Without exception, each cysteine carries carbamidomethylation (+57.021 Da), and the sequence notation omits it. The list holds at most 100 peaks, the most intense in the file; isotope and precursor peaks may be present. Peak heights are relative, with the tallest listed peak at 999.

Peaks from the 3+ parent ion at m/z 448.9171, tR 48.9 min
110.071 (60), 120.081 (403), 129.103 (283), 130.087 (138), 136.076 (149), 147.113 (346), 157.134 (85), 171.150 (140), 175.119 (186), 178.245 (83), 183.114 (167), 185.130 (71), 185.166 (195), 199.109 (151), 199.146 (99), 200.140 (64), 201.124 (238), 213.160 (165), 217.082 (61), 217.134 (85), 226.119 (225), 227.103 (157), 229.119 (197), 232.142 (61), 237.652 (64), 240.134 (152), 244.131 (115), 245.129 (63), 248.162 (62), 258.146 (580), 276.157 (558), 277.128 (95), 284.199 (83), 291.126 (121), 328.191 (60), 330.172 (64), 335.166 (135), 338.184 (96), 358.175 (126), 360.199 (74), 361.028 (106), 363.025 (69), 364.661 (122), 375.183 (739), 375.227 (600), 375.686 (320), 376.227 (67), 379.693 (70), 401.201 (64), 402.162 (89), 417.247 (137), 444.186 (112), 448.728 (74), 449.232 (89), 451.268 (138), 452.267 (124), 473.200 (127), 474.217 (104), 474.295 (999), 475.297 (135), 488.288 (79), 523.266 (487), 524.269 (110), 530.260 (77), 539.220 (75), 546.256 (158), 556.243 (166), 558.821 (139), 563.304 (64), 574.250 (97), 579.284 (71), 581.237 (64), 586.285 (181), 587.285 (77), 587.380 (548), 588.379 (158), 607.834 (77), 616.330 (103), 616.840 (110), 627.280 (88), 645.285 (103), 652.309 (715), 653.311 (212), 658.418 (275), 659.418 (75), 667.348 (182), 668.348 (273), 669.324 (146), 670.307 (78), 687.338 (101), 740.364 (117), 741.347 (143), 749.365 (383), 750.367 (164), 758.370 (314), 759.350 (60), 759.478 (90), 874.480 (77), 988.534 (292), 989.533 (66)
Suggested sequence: IDKNDTAIVVEK (prob. 0.99)
Modified residues: none
Monoisotopic mass: 1343.7296 Da
Mass error: -0.1 ppm
Matched intensity: 51%
Cleavages seen: 11 of 11
Neutral mass: 1343.729 Da
Order not shown by the fragments: none
Peak identities:
| m/z | ion |
|---|---|
| 129.103 | y1-H2O |
| 130.087 | y1-NH3 |
| 147.113 | y1 |
| 157.134 | AI-CO internal |
| 171.150 | VV-CO internal |
| 185.130 | AI internal |
| 185.166 | IV-CO internal |
| 199.146 | VV internal |
| 201.124 | a2 |
| 213.160 | IV internal |
| 217.082 | DT internal |
| 229.119 | b2 |
| 237.652 | y4²⁺ |
| 244.131 | DK internal |
| 258.146 | y2-H2O |
| 276.157 | y2 |
| 284.199 | AIV internal |
| 328.191 | VVE internal |
| 335.166 | b6-H2O²⁺ |
| 358.175 | DKN internal |
| 375.227 | y3 |
| 376.227 | y3 M+1 |
| 379.693 | b7²⁺ |
| 402.162 | NDTA internal |
| 473.200 | DKND internal |
| 474.295 | y4 |
| 475.297 | y4 M+1 |
| 558.821 | y10²⁺ |
| 586.285 | b5 |
| 587.285 | b5 M+1 |
| 587.380 | y5 |
| 588.379 | y5 M+1 |
| 616.330 | y11²⁺ |
| 658.418 | y6 |
| 659.418 | y6 M+1 |
| 669.324 | b6-H2O |
| 670.307 | b6-NH3 |
| 687.338 | b6 |
| 740.364 | b7-H2O |
| 741.347 | b7-NH3 |
| 758.370 | b7 |
| 759.478 | y7 |
| 874.480 | y8 |
| 988.534 | y9 |
| 989.533 | y9 M+1 |
Probable second peptide in the scan: FPEYQGR [z=2] - y1 175.119, y2 232.142, b2 245.129, y3 360.199, y4 523.266, y5 652.309, y6 749.365

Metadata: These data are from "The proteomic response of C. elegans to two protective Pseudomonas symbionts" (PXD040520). The material is from Caenorhabditis elegans. The study asks how two protective Pseudomonas isolates from the natural C. elegans microbiota change the host proteome. Wild-type worms were raised on peptone-free medium plates with lawns of P. lurida MYb11, P. fluorescens MYb115 or the control E. coli OP50, and were harvested as young adults, with four biological replicates per diet. Experimental condition: material: whole body; genotype: wild type; treatment: Escherichia coli OP50 (control); time: 12 h post L4 (young adult); medium: peptone-free medium plates. For digestion, trypsin was used. MS/MS on Orbitrap Fusion Lumos, fragmentation by HCD.